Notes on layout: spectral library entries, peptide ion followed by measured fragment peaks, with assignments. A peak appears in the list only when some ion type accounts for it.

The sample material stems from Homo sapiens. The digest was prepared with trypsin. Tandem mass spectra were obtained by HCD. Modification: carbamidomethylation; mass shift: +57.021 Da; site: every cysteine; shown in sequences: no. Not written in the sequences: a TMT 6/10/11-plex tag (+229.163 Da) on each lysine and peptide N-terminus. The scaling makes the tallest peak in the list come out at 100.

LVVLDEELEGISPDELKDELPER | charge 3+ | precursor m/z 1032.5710
102.056 | 18 "Imm-E"
175.119 | 54 "y1"
227.103 | 5 "int. PE"
230.170 | 100 "whole tag"
243.134 | 5 "int. EL"
245.077 | 6 "int. DE"
300.155 | 6 "int. LEG"
315.260 | 23 "a1"
343.255 | 62 "b1"
358.161 | 6 "int. LDE"
374.119 | 5 "int. DEE"
384.188 | 17 "y3-NH3"
401.214 | 16 "y3"
414.328 | 6 "a2"
442.323 | 53 "b2"
514.298 | 30 "y4"
541.392 | 44 "b3"
643.341 | 44 "y5"
654.475 | 17 "b4"
679.380 | 24 "y9++"
715.416 | 5 "int. DELK"
758.366 | 6 "y6"
769.502 | 40 "b5"
785.420 | 26 "y11++"
828.935 | 13 "y12++"
898.545 | 15 "b6"
913.986 | 12 "y14++"
927.496 | 5 "int. PDELKD"
1026.893 | 11 "p-NH3+++"
1027.588 | 47 "b7"
1035.053 | 19 "y16++"
1164.093 | 12 "y18++"
1269.718 | 21 "b9"
1278.147 | 11 "y20++"
1326.733 | 19 "b10"
1569.834 | 31 "y11"
1656.867 | 25 "y12"
Reliability: 99%

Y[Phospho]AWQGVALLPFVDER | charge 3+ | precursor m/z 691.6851
120.081 | 12 "Imm-F"
136.076 | 26 "Imm-Y"
175.119 | 37 "y1"
230.170 | 31 "whole tag"
304.161 | 81 "y2"
544.236 | 28 "b2"
665.326 | 22 "y5"
730.314 | 35 "b3"
762.377 | 100 "y6"
858.371 | 41 "b4"
915.398 | 71 "b5"
988.539 | 17 "y8"
1014.463 | 19 "b6"
1059.580 | 42 "y9"
1085.502 | 22 "b7"
Reliability: 99%

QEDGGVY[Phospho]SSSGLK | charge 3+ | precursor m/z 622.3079
136.076 | 2 "Imm-Y"
147.076 | 4 "int. SS-CO"
157.061 | 6 "int. SS-H2O"
175.071 | 3 "int. SS"
216.042 | 100 "Imm-Y(ph)"
230.170 | 20 "whole tag"
303.073 | 4 "int. Y[Phospho]S-CO"
331.069 | 6 "int. Y[Phospho]S"
343.105 | 5 "int. VY[Phospho]"
358.229 | 7 "b1"
376.275 | 57 "y1"
487.270 | 4 "b2"
489.360 | 21 "y2"
546.381 | 46 "y3"
602.298 | 20 "b3"
615.400 | 4 "y4-H2O"
633.413 | 29 "y4"
659.320 | 12 "b4"
688.346 | 7 "a5"
698.328 | 5 "b5-H2O"
702.434 | 3 "y5-H2O"
716.341 | 71 "b5"
720.445 | 15 "y5"
787.414 | 25 "a6"
789.466 | 2 "y6-H2O"
797.398 | 9 "b6-H2O"
807.477 | 11 "y6"
815.409 | 74 "b6"
1050.505 | 3 "y7"
1058.438 | 10 "b7"
1145.464 | 2 "b8"
Reliability: 99%

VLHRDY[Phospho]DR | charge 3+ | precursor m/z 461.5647
110.072 | 76 "Imm-H"
112.087 | 30 "Imm-R-NH3"
158.092 | 10 "y1-NH3"
175.119 | 100 "y1"
216.042 | 13 "Imm-Y(ph)"
230.170 | 30 "whole tag"
273.119 | 5 "y2-NH3"
290.194 | 9 "b3++"
301.244 | 18 "a1"
329.238 | 46 "b1"
359.732 | 6 "b4-NH3++"
368.245 | 11 "b4++"
394.142 | 9 "y5-NH3++"
402.656 | 6 "y5++"
414.327 | 8 "a2"
417.245 | 14 "b5-NH3++"
425.758 | 33 "b5++"
428.905 | 16 "p-H3PO4+++"
442.322 | 68 "b2"
455.560 | 14 "p-H2O+++"
455.888 | 11 "p-NH3+++"
471.183 | 11 "y6++"
527.727 | 17 "y7++"
533.176 | 22 "y3"
579.382 | 10 "b3"
604.787 | 36 "b7++"
630.191 | 7 "y4-H2O"
631.176 | 9 "y4-NH3"
648.202 | 37 "y4"
Reliability: 99%

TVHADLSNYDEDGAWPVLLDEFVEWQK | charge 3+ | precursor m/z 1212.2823
159.092 | 90 "Imm-W"
169.134 | 59 "int. PV-CO"
197.129 | 85 "int. PV"
230.170 | 77 "whole tag"
245.077 | 22 "int. DE"
310.213 | 58 "int. PVL"
331.218 | 24 "b1"
376.276 | 87 "y1"
377.208 | 50 "b5++"
430.287 | 37 "b2"
433.751 | 20 "b6++"
468.261 | 18 "b7-H2O++"
468.763 | 19 "b7-H2O++ M+1"
504.335 | 62 "y2"
525.283 | 23 "b8-H2O++"
534.288 | 27 "b8++"
538.324 | 19 "int. PVLLD"
567.346 | 53 "b3"
615.820 | 29 "b9++"
616.322 | 34 "b9++ M+1"
638.383 | 34 "b4"
673.334 | 62 "b10++"
690.414 | 80 "y3"
737.854 | 17 "b11++"
738.356 | 23 "b11++ M+1"
753.410 | 62 "b5"
795.369 | 29 "b12++"
795.868 | 36 "b12++ M+1"
801.446 | 18 "y4-H2O"
819.456 | 70 "y4"
823.879 | 56 "b13++"
824.380 | 100 "b13++ M+1"
850.893 | 18 "b14-NH3++"
859.396 | 18 "b14++"
866.493 | 45 "b6"
918.525 | 29 "y5"
935.514 | 17 "b7-H2O"
953.526 | 10 "b7"
1065.596 | 34 "y6"
1067.571 | 10 "b8"
1194.636 | 16 "y7"
1230.629 | 10 "b9"
1309.670 | 31 "y8"
1310.667 | 31 "y8 M+1"
1345.655 | 19 "b10"
1346.658 | 20 "b10 M+1"
1422.742 | 26 "y9"
1423.747 | 27 "y9 M+1"
1535.832 | 17 "y10"
1717.784 | 19 "b14"
1718.786 | 23 "b14 M+1"
1731.949 | 22 "y12"
Reliability: 99%

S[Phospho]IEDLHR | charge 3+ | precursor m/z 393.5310
102.055 | 53 "Imm-E"
110.072 | 47 "Imm-H"
112.087 | 8 "Imm-R-NH3"
156.592 | 56 "y2++"
158.092 | 12 "y1-NH3"
175.119 | 75 "y1"
213.134 | 35 "y3++"
230.170 | 29 "whole tag"
294.167 | 17 "y2-H2O"
295.151 | 14 "y2-NH3"
312.177 | 96 "y2"
397.168 | 21 "b1"
412.275 | 100 "b2-H3PO4"
425.261 | 51 "y3"
540.289 | 47 "y4"
541.317 | 28 "b3-H3PO4"
639.296 | 7 "b3"
651.320 | 20 "y5-H2O"
656.344 | 57 "b4-H3PO4"
669.329 | 15 "y5"
754.320 | 9 "b4"
Reliability: 90%
Other possibilities: S[Phospho]LEDIHR [10%]